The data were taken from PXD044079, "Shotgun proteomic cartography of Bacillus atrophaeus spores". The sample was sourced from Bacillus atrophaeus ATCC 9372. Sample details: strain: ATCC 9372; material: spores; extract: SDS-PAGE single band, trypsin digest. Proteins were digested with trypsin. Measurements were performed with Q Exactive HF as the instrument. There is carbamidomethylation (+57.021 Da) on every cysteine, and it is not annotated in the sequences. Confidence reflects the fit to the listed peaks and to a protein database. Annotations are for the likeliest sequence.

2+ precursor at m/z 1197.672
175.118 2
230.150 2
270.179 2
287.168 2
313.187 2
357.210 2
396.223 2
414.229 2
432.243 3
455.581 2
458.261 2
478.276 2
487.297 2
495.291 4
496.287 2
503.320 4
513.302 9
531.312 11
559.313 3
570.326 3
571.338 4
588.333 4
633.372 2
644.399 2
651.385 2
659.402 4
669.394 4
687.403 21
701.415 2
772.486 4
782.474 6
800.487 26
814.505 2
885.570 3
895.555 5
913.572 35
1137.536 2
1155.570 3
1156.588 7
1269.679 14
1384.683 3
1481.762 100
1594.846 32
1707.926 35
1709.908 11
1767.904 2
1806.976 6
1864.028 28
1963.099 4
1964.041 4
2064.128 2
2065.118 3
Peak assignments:
m/z 175.118: y1+
m/z 559.313: y5+
m/z 1156.588: y10+
m/z 1269.679: y11+
m/z 1481.762: y13+
m/z 1594.846: y14+
m/z 1707.926: y15+
m/z 1806.976: y16+
m/z 1864.028: y17+
m/z 1963.099: y18+
m/z 2064.128: y19+
m/z 230.150: b2+
m/z 432.243: b4+
m/z 531.312: b5+
m/z 588.333: b6+
m/z 687.403: b7+
m/z 800.487: b8+
m/z 913.572: b9+
m/z 313.187: b3-H2O+
m/z 414.229: b4-H2O+
m/z 513.302: b5-H2O+
m/z 570.326: b6-H2O+
m/z 669.394: b7-H2O+
m/z 782.474: b8-H2O+
m/z 895.555: b9-H2O+
m/z 503.320: a5+
m/z 772.486: a8+
m/z 885.570: a9+
m/z 270.179: internal GVI
m/z 357.210: internal TVGV
m/z 2065.118: y19+ M+1
Putative IDs:
  KTTTVGVIIPDISSIFYAELAR (confidence 0.99)
Molecular formula: C110H180N26O33
Calculated mass: 2393.3206 Da
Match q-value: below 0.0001
Taxon: Bacillus atrophaeus
Observed mass: 2393.329 Da
Order taken from the database: K1-T2, P10-D11, S13-Y17, A18-A21